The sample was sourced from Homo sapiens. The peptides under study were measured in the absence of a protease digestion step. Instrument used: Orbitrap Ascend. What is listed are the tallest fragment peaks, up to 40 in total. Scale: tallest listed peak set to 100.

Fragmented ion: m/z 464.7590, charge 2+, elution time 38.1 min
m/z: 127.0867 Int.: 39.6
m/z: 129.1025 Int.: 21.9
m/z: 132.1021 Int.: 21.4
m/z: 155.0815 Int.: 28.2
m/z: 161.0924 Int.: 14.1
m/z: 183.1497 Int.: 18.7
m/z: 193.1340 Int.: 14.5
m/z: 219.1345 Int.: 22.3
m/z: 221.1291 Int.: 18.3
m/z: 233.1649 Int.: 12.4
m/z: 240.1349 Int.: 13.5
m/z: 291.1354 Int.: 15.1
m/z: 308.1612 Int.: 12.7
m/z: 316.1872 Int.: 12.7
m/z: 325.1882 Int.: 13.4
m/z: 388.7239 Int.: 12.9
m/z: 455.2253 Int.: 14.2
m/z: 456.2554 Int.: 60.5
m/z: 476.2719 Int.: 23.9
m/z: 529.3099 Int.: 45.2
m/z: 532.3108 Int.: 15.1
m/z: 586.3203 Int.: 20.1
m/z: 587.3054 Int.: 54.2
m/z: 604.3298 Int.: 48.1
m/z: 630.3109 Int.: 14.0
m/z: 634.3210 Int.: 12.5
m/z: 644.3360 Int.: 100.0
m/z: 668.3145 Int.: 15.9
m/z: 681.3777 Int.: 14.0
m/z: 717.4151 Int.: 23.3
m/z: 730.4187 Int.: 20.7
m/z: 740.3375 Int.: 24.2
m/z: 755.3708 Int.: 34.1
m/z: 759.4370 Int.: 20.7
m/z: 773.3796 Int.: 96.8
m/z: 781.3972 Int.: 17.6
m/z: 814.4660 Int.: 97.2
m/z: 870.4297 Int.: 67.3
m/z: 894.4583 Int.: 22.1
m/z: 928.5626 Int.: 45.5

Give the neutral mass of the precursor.
The m/z less the proton mass (1.00728), all multiplied by 2, is 927.503 Da.

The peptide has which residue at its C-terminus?
That is leucine or isoleucine (L/I).

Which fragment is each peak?
132.10: y1+, 219.13: y2+, 476.27: y4+, 604.33: y5+, 717.42: y6+, 814.47: y7+, 325.19: b3+, 586.32: y5-H2O+, 587.31: y5-NH3+, 308.16: b3-NH3+

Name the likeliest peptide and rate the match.
NPIQKESL (0.98)